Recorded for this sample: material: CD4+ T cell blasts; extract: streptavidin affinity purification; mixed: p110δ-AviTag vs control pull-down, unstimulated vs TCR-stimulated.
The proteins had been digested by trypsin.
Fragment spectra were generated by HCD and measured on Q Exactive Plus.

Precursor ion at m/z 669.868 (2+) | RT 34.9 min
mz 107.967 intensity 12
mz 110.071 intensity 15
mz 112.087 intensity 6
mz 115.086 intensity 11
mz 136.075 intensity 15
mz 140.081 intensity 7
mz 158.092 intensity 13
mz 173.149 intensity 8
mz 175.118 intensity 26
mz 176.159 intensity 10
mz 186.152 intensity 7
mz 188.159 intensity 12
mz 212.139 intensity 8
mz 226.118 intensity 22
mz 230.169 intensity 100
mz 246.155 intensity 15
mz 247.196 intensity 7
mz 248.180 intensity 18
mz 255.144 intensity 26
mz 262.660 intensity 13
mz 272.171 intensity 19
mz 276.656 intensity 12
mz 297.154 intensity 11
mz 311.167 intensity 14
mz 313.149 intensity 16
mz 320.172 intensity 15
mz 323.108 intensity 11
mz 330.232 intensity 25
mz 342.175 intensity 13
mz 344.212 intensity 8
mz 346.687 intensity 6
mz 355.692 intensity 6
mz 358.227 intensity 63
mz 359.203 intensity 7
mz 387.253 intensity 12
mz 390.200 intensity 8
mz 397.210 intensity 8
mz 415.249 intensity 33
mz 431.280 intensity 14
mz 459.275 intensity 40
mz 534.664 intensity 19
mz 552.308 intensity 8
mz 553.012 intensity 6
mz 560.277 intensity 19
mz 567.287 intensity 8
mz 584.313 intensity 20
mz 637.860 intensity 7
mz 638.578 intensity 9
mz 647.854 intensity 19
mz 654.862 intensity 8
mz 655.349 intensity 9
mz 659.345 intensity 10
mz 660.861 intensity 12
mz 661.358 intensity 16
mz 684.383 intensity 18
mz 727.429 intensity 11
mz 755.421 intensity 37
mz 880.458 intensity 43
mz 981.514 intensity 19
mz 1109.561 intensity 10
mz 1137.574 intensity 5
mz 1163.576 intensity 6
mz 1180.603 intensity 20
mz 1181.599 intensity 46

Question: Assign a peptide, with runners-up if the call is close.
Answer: (+229.16)-QTPQAPQSPR (0.99)

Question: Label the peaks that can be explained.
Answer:
- 175.118: y1
- 272.171: y2
- 359.203: y3
- 584.313: y5
- 655.349: y6
- 880.458: y8
- 981.514: y9
- 358.227: b1
- 459.275: b2
- 684.383: b4
- 755.421: b5
- 158.092: y1-NH3
- 255.144: y2-NH3
- 342.175: y3-NH3
- 567.287: y5-NH3
- 330.232: a1
- 431.280: a2
- 727.429: a5
- 660.861: p-H2O^2+
- 661.358: p-NH3^2+
- 297.154: int(PQA)
- 313.149: int(PQS)
- 112.087: R-NH3 immonium
- 230.169: tag ion

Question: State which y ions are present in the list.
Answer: y1, y2, y3, y5, y6, y8 and y9.

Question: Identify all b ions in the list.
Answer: b1, b2, b4 and b5.

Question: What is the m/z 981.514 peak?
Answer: The peak at m/z 981.514 is assigned to y9, which represents the last 9 residues (TPQAPQSPR), charge 1+.

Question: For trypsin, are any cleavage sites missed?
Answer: No.